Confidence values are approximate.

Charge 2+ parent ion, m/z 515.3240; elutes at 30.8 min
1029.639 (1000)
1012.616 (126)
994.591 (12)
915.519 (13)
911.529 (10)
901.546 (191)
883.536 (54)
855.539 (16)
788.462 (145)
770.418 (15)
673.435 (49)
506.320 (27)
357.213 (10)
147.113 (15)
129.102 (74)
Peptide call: KLDGSRLIK [good]
Mods: none | Formula: C45H84N14O13 | Error: -0.8 ppm | Share of listed intensity explained: 90% | Cleavages seen: 4 of 8 | Protein match: Small ribosomal subunit protein eS7 (RPS7, P62081) | Position in protein: 147-155
Peak annotations: 147.113 -> y_1+ +K, 673.435 -> y_6+, 788.462 -> y_7+ +D, 901.546 -> y_8+ +L, 357.213 -> b_3+ +KLD, 883.536 -> b_8+, 129.102 -> y_1-H2O+, 855.539 -> a_8+, 506.320 -> precursor-H2O++, 1029.639 -> precursor+

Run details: Organism: Homo sapiens. The experiment did not involve protease digestion of the sample. MS instrument: Orbitrap Fusion Lumos.